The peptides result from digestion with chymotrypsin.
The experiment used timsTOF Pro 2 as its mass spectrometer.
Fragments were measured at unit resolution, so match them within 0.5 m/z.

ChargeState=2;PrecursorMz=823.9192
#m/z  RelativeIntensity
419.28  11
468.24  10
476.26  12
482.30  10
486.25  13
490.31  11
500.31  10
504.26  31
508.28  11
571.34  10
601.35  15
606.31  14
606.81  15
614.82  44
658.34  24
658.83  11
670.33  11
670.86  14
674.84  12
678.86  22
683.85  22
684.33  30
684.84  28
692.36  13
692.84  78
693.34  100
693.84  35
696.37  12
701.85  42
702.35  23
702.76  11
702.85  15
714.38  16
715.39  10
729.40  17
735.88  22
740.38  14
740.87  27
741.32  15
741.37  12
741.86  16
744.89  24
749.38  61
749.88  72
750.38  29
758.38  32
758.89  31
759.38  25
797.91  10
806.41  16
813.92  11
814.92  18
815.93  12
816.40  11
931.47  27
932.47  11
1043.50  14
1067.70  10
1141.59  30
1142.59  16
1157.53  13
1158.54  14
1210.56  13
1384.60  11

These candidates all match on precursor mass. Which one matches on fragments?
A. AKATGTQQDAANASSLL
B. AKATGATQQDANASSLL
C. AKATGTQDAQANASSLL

Chosen: B (AKATGATQQDANASSLL). b and y ions with a match: 9 for A, 12 for B and 9 for C.

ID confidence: 0.99
Peak annotations: y4+ at 419.28, b6-H2O+ at 482.30, y5+ at 490.31, b6+ at 500.31, b7+ at 601.35, b13++ at 614.82, y7-NH3+ or b14++ at 658.34, b15++ at 701.85, b8+ at 729.40, b16++ at 758.38, precursor-H2O++ at 814.92, b11+ at 1043.50, b12+ at 1157.53, b13-H2O+ at 1210.56, b15-H2O+ at 1384.60